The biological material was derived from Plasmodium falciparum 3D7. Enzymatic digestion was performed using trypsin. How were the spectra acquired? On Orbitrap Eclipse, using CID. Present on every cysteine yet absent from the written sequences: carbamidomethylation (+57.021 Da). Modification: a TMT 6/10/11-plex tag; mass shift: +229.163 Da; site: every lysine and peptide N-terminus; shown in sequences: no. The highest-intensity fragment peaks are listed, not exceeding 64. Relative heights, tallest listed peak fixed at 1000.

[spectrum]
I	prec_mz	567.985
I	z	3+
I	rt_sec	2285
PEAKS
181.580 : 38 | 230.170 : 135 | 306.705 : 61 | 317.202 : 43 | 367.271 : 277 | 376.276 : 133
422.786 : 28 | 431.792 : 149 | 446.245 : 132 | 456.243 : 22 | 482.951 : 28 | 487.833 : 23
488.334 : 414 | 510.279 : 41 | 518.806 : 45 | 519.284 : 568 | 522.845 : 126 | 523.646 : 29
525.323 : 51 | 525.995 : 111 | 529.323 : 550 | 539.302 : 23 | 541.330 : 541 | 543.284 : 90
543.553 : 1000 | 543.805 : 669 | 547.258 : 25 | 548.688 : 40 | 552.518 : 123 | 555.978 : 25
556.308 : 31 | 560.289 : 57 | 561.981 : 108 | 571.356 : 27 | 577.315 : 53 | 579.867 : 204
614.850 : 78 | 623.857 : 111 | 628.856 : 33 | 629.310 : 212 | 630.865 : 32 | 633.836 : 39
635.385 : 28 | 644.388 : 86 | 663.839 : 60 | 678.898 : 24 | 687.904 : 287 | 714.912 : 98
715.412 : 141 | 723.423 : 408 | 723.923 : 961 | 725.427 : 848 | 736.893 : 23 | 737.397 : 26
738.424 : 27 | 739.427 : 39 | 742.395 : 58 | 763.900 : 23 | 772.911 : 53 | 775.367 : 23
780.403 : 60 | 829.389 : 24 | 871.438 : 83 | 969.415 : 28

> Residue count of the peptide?
Number of residues: 8.

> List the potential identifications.
* SENS[Phospho]IEKK, probability 99%

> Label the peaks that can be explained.
230.170 -> whole tag; 317.202 -> b1; 367.271 -> y2^2+; 376.276 -> y1; 422.786 -> y3-H2O^2+; 431.792 -> y3^2+; 446.245 -> b2; 488.334 -> y4^2+; 522.845 -> y5-H3PO4^2+; 560.289 -> b3; 561.981 -> parent-H2O^3+; 579.867 -> y6-H3PO4^2+; 614.850 -> b7-H3PO4^2+; 628.856 -> y6^2+; 629.310 -> b4-H3PO4; 644.388 -> y7-H3PO4^2+; 663.839 -> b7^2+; 742.395 -> b5-H3PO4; 871.438 -> b6-H3PO4; 969.415 -> b6

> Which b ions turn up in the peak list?
b1, b2, b3, b6 and b7.

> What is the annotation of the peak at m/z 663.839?
For m/z 663.839, the assignment is b7^2+: the first 7 residues (SENSIEK), charge 2+.

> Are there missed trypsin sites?
Yes; the enzyme missed 1, after K7.